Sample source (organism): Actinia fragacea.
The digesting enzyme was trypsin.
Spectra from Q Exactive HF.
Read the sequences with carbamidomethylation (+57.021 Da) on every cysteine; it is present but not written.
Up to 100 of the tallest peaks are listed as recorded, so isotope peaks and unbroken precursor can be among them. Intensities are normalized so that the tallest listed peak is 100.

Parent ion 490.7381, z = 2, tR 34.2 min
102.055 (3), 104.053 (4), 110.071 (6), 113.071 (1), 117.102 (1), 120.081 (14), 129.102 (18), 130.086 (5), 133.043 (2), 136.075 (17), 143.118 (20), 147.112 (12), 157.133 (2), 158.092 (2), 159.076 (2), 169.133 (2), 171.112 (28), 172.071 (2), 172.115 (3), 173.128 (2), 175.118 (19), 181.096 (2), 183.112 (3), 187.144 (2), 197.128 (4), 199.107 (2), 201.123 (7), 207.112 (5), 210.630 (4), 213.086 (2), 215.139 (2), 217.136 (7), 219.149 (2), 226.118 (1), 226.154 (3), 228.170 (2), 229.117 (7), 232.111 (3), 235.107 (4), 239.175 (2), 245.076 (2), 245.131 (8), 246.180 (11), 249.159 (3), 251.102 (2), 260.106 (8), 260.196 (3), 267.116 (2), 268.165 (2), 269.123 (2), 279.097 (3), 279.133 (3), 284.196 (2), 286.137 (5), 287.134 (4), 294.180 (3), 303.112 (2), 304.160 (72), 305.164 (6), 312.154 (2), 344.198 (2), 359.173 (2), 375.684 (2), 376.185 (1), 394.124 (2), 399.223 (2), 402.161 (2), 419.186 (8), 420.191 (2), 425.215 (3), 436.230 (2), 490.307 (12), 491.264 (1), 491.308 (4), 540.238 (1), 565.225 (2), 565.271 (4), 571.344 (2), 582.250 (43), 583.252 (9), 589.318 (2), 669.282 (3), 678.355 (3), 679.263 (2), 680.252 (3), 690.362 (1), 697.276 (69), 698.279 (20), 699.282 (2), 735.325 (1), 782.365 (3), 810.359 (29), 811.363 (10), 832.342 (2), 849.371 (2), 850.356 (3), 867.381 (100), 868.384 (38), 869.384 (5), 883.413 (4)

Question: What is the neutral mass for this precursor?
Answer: 979.462 Da; that is (m/z − 1.00728) times 2.

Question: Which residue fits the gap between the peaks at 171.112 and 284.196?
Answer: A gap of 113.084 fits leucine or isoleucine (L/I), residue mass 113.084.

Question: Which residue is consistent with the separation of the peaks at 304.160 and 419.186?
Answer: The separation is 115.026, consistent with aspartate (D) at residue mass 115.027.

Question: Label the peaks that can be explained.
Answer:
175.118: y1 +R
304.160: y2 +E
419.186: y3 +D
582.250: y4 +Y
697.276: y5 +D
810.359: y6 +L
867.381: y7 +G
171.112: b2 +LG
284.196: b3 +L
399.223: b4 +D
158.092: y1-NH3
287.134: y2-NH3
402.161: y3-NH3
565.225: y4-NH3
679.263: y5-H2O
680.252: y5-NH3
849.371: y7-H2O
850.356: y7-NH3
143.118: a2
201.123: LD-CO internal
229.117: LD internal
245.076: DE internal
251.102: DY-CO internal
279.097: DY internal
286.137: GLD internal
394.124: DYD internal
102.055: imm E
136.075: imm Y
172.115: b2 M+1
305.164: y2 M+1
420.191: y3 M+1
583.252: y4 M+1
698.279: y5 M+1
699.282: y5 M+2
811.363: y6 M+1
868.384: y7 M+1
869.384: y7 M+2

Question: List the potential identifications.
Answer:
  LGLDYDER, probability 0.99

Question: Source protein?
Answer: Prohibitin (LOC116300145, A0A6P8IE11, Actinia tenebrosa), residues 123 to 130.